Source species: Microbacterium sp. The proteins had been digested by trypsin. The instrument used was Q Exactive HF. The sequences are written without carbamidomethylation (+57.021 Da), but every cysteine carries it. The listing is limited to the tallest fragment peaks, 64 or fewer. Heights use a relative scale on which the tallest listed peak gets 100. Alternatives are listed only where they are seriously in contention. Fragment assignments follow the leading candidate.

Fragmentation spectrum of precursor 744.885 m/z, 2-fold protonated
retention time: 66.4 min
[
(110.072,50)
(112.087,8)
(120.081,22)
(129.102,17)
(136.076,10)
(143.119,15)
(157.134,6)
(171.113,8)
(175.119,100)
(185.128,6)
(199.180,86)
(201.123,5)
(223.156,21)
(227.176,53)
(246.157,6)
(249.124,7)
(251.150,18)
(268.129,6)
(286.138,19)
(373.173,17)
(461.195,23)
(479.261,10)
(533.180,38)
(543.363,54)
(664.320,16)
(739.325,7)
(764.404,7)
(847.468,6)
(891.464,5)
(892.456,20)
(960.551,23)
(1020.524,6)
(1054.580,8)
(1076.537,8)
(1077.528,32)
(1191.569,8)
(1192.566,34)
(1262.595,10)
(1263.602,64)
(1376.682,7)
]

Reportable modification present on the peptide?
No reportable modification.

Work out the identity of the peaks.
175.119 (y1 +R), 246.157 (y2 +A), 664.320 (y5 +TMW), 891.464 (y7 +QV), 1076.537 (y10 +GGA), 1191.569 (y11 +D), 1262.595 (y12 +A), 227.176 (b2 +IL), 199.180 (a2), 112.087 (Imm-R-NH3)

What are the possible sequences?
ILADGGAQVTMWAR
Assignment confidence: secure
Lower-ranked matches: -

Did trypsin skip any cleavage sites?
No, none.

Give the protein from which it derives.
Glycerol-3-phosphate dehydrogenase [NAD(P)+] (gpsA, A0AAJ5SL08, Microbacterium maritypicum), residues 28 to 41.

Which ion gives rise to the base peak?
The ion observed at m/z 175.119 is y1. It represents the last residue (R), charge 1+.

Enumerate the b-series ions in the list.
b2.